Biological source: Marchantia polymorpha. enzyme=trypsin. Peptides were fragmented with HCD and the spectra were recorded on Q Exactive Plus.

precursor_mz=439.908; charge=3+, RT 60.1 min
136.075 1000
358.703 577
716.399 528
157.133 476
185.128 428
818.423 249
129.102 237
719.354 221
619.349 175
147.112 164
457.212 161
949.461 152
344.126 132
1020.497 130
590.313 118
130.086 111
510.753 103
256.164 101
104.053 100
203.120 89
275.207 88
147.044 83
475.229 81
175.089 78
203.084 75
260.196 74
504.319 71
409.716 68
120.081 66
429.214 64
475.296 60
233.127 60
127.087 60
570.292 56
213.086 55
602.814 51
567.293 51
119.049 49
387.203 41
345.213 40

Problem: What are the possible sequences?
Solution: IALAMVEDAEKK
Certainty: confident

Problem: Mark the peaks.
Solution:
- a2, 157.13
- b2, 185.13
- y7, 818.42
- y1-18, 129.10
- y6, 719.35
- y1, 147.11
- y8, 949.46
- y9, 1020.50
- y5, 590.31
- y1-17, 130.09
- y9(2+), 510.75
- int(ALA), 256.16
- Imm-M, 104.05
- y2, 275.21
- int(AM-28), 175.09
- int(AM), 203.08
- y7(2+), 409.72
- y11(2+), 602.81
- y10(2+), 567.29
- int(ALAM), 387.20

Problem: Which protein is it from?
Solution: Cysteine synthase (AXG93_1913s1090, A0A176WIG9), residues 196 to 207.

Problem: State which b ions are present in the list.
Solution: b2.

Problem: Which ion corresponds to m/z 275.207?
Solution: The ion y2 accounts for m/z 275.207: the last 2 residues (KK), charge 1+.